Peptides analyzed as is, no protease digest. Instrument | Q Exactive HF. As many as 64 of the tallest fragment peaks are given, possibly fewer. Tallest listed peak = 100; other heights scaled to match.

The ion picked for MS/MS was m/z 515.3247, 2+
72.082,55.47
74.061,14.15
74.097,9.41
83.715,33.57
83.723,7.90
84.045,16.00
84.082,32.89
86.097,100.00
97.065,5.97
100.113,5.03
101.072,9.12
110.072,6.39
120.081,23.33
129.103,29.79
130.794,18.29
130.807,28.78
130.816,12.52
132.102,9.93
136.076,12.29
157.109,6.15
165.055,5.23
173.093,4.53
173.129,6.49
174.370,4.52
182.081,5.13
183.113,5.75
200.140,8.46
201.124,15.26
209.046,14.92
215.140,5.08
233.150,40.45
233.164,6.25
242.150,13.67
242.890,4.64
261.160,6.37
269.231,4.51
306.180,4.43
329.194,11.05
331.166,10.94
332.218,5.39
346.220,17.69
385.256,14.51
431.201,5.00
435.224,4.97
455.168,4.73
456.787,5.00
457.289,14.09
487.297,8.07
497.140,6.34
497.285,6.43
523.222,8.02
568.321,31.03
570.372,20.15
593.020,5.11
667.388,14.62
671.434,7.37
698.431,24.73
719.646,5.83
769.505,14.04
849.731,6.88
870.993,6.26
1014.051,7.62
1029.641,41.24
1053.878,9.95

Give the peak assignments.
132.10 (y(1)), 233.15 (y(2)), 332.22 (y(3)), 329.19 (b(3)), 457.29 (b(4)), 570.37 (b(5)), 698.43 (b(6)), 215.14 (y(2)-H2O), 1029.64 (parent), 72.08 (immonium V), 74.06 (immonium T), 84.05 (immonium Q-NH3), 84.08 (immonium K-NH3), 86.10 (immonium L/I), 101.07 (immonium Q)

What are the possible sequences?
RTAKLQVTL
ID confidence: 0.99

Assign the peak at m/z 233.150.
The ion y(2) gives the peak at m/z 233.150; it corresponds to the last 2 residues (TL), charge 1+.

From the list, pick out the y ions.
y1, y2 and y3.

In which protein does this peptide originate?
Vezatin (VEZT, Q9HBM0), residues 189 to 197.

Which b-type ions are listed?
b3, b4, b5 and b6.